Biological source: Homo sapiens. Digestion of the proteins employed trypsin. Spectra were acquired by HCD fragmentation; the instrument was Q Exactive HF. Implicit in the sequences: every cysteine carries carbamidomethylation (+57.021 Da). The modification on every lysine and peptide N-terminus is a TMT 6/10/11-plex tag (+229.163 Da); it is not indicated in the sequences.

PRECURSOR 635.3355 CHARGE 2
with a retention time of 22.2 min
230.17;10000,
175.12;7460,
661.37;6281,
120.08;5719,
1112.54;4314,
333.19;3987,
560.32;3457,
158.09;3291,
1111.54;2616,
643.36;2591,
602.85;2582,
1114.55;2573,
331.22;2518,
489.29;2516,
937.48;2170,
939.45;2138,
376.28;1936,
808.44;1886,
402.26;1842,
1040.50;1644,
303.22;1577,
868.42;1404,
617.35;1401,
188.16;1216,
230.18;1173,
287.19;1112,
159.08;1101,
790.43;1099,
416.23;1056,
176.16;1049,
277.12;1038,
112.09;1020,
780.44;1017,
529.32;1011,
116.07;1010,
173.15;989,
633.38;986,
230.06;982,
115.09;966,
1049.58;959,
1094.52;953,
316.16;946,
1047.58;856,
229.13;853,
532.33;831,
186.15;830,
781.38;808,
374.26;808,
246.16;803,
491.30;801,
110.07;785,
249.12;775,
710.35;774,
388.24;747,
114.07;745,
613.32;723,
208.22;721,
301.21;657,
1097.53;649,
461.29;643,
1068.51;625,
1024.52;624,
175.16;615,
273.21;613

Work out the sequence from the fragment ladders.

With m/z 635.3355 and charge 2+, the precursor has a neutral mass of 1268.656 Da.

y series, reading in from the C-terminus, initial value water plus a proton (19.018):
y1 175.12: +156.10 = R
y2 246.16: +71.04 = A
y3 333.19: +87.03 = S
y ion 710.35: +377.16 = an open gap
y ion 781.38: +71.03 = A
y ion 868.42: +87.04 = S
y ion 939.45: +71.03 = A
Last y ion to whole peptide (MH+): 330.21 = T with the terminal +229.16

b series, read from the N-terminus, beginning at a proton (1.007):
b1 331.22: +330.21 = T with the terminal +229.16
b2 402.26: +71.04 = A
b3 489.29: +87.03 = S
b4 560.32: +71.03 = A
b5 661.37: +101.05 = T
b6 808.44: +147.07 = F
b7 937.48: +129.04 = E
b8 1024.52: +87.04 = S
Taking water and the last b ion from MH+ leaves 227.13 = tentatively A + R, or L/I + N, or Q + V, order unknown

With a calculated mass of 1268.656 Da, TASATFESAR is the matched peptide.

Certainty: firm
Fragment assignments: 112.09 (R-NH3 immonium); 120.08 (F immonium); 158.09 (y1-NH3); 159.08 (internal AS); 175.12 (y1); 229.13 (y2-NH3); 230.17 (intact tag); 246.16 (y2); 249.12 (internal TF); 277.12 (internal FE); 303.22 (a1); 316.16 (y3-NH3); 331.22 (b1); 333.19 (y3); 374.26 (a2); 402.26 (b2); 461.29 (a3); 489.29 (b3); 532.33 (a4); 560.32 (b4); 633.38 (a5); 643.36 (b5-H2O); 661.37 (b5); 710.35 (y6); 780.44 (a6); 781.38 (y7); 790.43 (b6-H2O); 808.44 (b6); 868.42 (y8); 937.48 (b7); 939.45 (y9); 1024.52 (b8)